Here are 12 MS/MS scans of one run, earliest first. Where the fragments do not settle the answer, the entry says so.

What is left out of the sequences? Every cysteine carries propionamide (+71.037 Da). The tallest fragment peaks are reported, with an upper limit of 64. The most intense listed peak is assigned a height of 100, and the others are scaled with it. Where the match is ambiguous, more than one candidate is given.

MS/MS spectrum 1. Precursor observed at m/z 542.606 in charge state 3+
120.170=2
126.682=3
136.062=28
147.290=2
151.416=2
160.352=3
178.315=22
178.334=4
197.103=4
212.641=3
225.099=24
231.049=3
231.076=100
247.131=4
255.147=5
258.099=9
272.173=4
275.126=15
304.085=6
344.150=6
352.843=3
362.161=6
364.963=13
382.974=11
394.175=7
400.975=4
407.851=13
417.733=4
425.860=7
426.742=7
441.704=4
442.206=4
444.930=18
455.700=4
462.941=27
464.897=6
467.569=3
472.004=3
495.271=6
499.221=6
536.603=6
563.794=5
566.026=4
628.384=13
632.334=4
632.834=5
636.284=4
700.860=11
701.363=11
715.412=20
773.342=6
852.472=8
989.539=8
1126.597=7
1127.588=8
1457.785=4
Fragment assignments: none made
Best candidate: none found

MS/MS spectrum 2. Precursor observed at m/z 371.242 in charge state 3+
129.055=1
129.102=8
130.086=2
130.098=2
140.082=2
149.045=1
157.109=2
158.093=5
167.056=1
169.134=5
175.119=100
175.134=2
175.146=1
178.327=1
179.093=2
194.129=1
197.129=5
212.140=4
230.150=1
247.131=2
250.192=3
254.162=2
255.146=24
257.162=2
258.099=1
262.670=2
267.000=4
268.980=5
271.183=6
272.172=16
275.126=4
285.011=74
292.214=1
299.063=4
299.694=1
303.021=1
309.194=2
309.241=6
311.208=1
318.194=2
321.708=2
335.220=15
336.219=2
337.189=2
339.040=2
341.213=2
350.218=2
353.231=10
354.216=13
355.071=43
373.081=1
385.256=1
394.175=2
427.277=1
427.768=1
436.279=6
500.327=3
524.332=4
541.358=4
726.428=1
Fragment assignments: none made
Best candidate: no reliable match

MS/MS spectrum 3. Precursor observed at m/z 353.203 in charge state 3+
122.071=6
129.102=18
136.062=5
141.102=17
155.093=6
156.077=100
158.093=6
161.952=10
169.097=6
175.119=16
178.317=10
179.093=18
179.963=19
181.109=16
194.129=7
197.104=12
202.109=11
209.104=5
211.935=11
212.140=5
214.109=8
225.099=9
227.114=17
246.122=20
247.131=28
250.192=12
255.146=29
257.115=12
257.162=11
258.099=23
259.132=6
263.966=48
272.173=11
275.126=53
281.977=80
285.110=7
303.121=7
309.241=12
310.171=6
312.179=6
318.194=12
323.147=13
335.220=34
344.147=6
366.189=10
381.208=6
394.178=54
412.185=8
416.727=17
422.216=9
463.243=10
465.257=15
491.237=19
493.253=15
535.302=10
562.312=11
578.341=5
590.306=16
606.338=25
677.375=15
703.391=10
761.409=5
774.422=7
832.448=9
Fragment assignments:
- 169.097: b4-NH3^2+
- 209.104: y2-H2O
- 227.114: y2
- 381.208: y8^2+
- 416.727: y9^2+
- 465.257: y10^2+
- 761.409: y8
- 832.448: y9
Best candidate: KPAGGHVLAHA
Confidence: fair

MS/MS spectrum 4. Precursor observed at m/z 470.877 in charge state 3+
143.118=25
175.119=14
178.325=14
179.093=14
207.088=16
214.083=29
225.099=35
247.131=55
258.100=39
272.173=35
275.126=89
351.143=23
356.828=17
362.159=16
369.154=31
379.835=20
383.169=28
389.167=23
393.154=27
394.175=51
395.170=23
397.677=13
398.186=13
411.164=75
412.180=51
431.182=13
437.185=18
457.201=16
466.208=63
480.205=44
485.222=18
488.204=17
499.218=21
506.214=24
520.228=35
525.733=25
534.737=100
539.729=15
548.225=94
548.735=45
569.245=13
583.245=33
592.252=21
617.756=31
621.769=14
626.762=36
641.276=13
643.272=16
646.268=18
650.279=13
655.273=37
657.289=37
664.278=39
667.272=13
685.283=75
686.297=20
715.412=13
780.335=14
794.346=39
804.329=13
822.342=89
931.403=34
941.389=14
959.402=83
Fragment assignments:
- 275.126: y5^2+
- 411.164: y8-NH3^2+
Best candidate: EGVGVESDSSDAEK picked at isotope +2
Confidence: tentative
Competing matches: EGVGVESSDSDAEK picked at isotope +2 - speculative

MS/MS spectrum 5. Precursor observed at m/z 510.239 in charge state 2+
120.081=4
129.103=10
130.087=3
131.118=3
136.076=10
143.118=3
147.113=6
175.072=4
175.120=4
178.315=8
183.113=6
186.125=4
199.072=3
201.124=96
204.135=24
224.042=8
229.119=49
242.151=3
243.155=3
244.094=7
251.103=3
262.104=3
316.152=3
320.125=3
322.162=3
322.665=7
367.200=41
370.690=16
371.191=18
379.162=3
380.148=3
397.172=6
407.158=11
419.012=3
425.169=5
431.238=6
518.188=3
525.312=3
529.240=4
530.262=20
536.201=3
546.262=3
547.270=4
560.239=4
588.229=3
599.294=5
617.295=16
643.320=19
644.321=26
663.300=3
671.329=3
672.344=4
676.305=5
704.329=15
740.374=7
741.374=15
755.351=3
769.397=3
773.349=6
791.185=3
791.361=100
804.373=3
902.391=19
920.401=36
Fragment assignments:
- 129.103: y1-H2O
- 130.087: y1-NH3
- 136.076: imm Y
- 147.113: y1
- 175.072: internal SS
- 186.125: y2-H2O
- 201.124: a2
- 204.135: y2
- 229.119: b2
- 244.094: internal SSS-H2O
- 251.103: internal SY
- 262.104: internal SSS
- 316.152: b3
- 367.200: y3
- 425.169: internal SSSY
- 530.262: y4
- 617.295: y5
- 704.329: y6
- 773.349: y7-H2O
- 791.361: y7
- 902.391: y8-H2O
- 920.401: y8
Best candidate: VESSSYYGK
Confidence: firm
Modifications: none
Molecular formula: C45H66N10O17

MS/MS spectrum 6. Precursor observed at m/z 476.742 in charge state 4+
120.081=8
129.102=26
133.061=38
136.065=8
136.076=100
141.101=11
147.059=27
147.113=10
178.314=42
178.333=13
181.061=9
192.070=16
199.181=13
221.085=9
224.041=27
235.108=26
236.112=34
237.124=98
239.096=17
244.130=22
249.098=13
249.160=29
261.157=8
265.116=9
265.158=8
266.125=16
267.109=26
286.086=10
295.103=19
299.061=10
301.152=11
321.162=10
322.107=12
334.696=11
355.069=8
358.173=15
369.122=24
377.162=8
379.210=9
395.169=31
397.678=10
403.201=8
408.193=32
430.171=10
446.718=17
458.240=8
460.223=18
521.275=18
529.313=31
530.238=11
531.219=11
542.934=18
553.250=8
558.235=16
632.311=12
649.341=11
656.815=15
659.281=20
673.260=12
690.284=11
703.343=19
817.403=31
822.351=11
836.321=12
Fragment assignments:
- 136.076: imm Y
- 249.160: a2
- 265.158: y4^2+
- 529.313: y4
- 542.934: y14^3+
- 656.815: y11^2+
- 703.343: y5
- 817.403: y7
Best candidate: YIADKHNMLGGCPKER picked at isotope +1
Confidence: speculative

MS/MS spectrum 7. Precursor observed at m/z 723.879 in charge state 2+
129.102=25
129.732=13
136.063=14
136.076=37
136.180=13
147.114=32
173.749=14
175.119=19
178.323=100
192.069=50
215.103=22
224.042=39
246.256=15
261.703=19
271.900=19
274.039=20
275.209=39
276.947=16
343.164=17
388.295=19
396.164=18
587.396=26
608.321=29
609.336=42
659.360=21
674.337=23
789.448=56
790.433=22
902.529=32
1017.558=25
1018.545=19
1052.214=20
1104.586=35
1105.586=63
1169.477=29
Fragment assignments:
- 129.102: y1-H2O
- 147.114: y1
- 215.103: b2
- 275.209: y2
- 343.164: b3
- 388.295: y3
- 587.396: y5
- 608.321: y11-NH3^2+
- 674.337: y12^2+
- 789.448: y7
- 902.529: y8
- 1017.558: y9
- 1104.586: y10
Best candidate: VN(deam)QSDISDAQIKK
Confidence: firm
Modifications: deamidation on N2
Molecular formula: C60H103N17O24

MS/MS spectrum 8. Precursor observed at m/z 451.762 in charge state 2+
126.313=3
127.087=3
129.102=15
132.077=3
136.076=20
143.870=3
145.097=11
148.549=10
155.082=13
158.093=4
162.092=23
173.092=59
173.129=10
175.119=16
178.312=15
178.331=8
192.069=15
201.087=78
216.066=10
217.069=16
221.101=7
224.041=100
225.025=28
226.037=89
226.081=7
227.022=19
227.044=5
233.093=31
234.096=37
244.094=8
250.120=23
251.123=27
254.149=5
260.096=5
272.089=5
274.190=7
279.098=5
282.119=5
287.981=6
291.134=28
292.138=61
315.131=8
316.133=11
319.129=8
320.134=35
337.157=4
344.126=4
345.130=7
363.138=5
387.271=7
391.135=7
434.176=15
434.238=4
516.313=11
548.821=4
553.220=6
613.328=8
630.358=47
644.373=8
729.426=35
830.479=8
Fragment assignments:
- 145.097: a2
- 155.082: b2-H2O
- 158.093: y1-NH3
- 173.092: b2
- 175.119: y1
- 254.149: b3-H2O
- 387.271: y3
- 516.313: y4
- 613.328: y5-NH3
- 630.358: y5
- 729.426: y6
Best candidate: TAVNEVLR picked at isotope +1
Confidence: firm
Modifications: none
Molecular formula: C38H68N12O13

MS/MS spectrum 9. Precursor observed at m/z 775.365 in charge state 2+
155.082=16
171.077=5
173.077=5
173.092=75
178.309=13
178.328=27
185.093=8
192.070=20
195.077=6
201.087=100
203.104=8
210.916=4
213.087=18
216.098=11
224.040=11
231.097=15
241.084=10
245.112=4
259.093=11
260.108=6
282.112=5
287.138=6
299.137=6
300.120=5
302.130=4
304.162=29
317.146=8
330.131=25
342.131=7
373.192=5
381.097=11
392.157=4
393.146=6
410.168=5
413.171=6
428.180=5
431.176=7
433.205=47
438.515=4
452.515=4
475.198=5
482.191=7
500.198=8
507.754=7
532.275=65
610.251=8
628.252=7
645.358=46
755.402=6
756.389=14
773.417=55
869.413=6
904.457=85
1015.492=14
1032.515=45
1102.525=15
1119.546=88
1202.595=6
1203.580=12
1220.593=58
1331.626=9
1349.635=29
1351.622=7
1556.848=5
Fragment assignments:
- 173.092: a2
- 201.087: b2
- 203.104: internal ET-CO
- 213.087: internal ET-H2O
- 216.098: internal SQ
- 231.097: internal ET
- 241.084: internal EE-H2O
- 259.093: internal EE
- 260.108: internal QM
- 287.138: y2-NH3
- 299.137: internal TSQ-H2O
- 304.162: y2
- 317.146: internal TSQ
- 330.131: b3
- 373.192: internal MQL
- 413.171: b4-H2O
- 431.176: b4
- 433.205: y3
- 475.198: internal SQMQ
- 500.198: b5-H2O
- 507.754: y8-H2O^2+
- 532.275: y4
- 628.252: b6-H2O
- 645.358: y5
- 755.402: y6-H2O
- 756.389: y6-NH3
- 773.417: y6
- 904.457: y7
- 1015.492: y8-NH3
- 1032.515: y8
- 1102.525: y9-NH3
- 1119.546: y9
- 1202.595: y10-H2O
- 1203.580: y10-NH3
- 1220.593: y10
- 1331.626: y11-H2O
- 1349.635: y11
Best candidate: AEETSQMQLVERE
Confidence: firm
Modifications: none
Molecular formula: C62H104N18O26S

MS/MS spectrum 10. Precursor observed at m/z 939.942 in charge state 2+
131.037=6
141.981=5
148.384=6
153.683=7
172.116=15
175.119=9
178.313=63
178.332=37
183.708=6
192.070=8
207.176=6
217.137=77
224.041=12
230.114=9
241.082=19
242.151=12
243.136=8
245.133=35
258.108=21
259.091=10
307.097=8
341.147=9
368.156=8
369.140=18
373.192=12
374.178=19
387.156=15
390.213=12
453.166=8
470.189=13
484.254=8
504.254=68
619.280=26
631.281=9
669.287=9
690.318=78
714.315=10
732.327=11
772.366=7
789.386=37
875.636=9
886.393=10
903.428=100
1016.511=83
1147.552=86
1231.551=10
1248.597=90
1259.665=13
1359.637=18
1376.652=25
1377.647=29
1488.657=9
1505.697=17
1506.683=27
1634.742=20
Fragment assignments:
- 175.119: y1
- 217.137: a2
- 230.114: internal QE-CO
- 241.082: internal EQ(deam)-H2O
- 242.151: internal IQ
- 245.133: b2
- 258.108: internal QE
- 259.091: internal EQ(deam)
- 373.192: b3
- 390.213: y4
- 504.254: y5
- 619.280: y6
- 631.281: b5
- 690.318: y7
- 714.315: b6-H2O
- 732.327: b6
- 772.366: y8-NH3
- 789.386: y8
- 886.393: y9-NH3
- 903.428: y9
- 1016.511: y10
- 1147.552: y11
- 1248.597: y12
- 1359.637: y13-H2O
- 1377.647: y13
- 1506.683: y14
- 1634.742: y15
Best candidate: MIQEQ(deam)TMLNVADNSGAR
Confidence: fair
Competing matches: MIQ(deam)EQTMLNVADNSGAR - speculative

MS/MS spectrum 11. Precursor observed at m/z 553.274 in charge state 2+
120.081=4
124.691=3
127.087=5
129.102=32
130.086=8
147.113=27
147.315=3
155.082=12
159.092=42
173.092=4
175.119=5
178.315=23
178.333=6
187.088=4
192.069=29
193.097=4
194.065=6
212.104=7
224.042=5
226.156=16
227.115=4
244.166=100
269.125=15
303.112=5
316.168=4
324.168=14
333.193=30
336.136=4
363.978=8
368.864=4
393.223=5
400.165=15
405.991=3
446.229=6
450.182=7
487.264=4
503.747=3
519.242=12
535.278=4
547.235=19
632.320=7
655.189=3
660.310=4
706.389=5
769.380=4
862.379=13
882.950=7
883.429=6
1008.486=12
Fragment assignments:
- 120.081: imm F
- 127.087: a2
- 129.102: y1-H2O
- 130.086: y1-NH3
- 147.113: y1
- 155.082: b2
- 212.104: b3
- 226.156: y2-H2O
- 244.166: y2
- 269.125: b4
- 303.112: internal GGGM
- 336.136: internal GMF
- 400.165: b5
- 446.229: y4
- 519.242: a6
- 547.235: b6
- 862.379: b9
- 1008.486: y10
Best candidate: PGGGMFISDPK
Confidence: firm
Modifications: none
Molecular formula: C49H76N12O15S

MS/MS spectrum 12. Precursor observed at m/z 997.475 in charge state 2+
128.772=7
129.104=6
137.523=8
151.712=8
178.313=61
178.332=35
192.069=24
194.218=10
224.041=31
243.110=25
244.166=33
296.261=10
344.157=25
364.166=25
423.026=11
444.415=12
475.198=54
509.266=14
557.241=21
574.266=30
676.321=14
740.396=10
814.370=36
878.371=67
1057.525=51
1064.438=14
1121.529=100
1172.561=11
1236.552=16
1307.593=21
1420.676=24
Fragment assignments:
- 244.166: y2
- 344.157: internal TNQ
- 475.198: b4
- 557.241: b5-NH3
- 574.266: b5
- 1057.525: y11-CH4SO
- 1121.529: y11
- 1172.561: y12-CH4SO
- 1236.552: y12
- 1307.593: y13
- 1420.676: y14
Best candidate: MTNQVIADPGGGM(ox)FISDPK
Confidence: good
Modifications: oxidation on M13
Molecular formula: C85H136N22O29S2

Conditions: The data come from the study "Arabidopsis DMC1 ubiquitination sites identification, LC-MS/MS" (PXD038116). Sample conditions: organism: Arabidopsis thaliana; material: recombinant DMC1 protein purified from Escherichia coli; treatment: in vitro ubiquitination assay. Digest: trypsin. Instrument used: Orbitrap Fusion Lumos.